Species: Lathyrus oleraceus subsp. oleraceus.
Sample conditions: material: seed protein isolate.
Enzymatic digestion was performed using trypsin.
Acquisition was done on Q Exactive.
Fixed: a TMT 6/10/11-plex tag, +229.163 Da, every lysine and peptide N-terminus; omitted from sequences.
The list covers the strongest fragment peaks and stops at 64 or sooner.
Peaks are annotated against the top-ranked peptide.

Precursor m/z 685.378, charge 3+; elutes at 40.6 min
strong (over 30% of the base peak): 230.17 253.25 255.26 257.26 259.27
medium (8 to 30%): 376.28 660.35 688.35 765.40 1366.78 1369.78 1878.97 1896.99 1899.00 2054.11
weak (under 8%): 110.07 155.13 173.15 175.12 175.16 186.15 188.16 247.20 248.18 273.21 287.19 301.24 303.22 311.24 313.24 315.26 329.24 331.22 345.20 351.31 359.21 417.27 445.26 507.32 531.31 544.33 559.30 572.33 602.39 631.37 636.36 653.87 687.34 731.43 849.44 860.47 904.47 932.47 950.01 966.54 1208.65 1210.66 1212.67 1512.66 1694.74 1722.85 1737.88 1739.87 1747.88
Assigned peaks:
ion	m/z
tag ion	230.17
a_1	303.22
b_1	331.22
y_1	376.28
a_2	417.27
b_2	445.26
y_2	507.32
a_3	531.31
b_3	559.30
y_3	636.36
a_4	660.35
b_4	688.35
y_4	765.40
a_6	904.47
b_6	932.47
y_7	1366.78
precursor	2054.11
Candidates:
  TNNEPFKEEMK (prob. 0.90)
Modified residues: only the fixed ones
Intensity explained: 26%
Protein: Beta-galactosidase (KIW84_071897, A0A9D4VLY0)
Protein positions: 150-160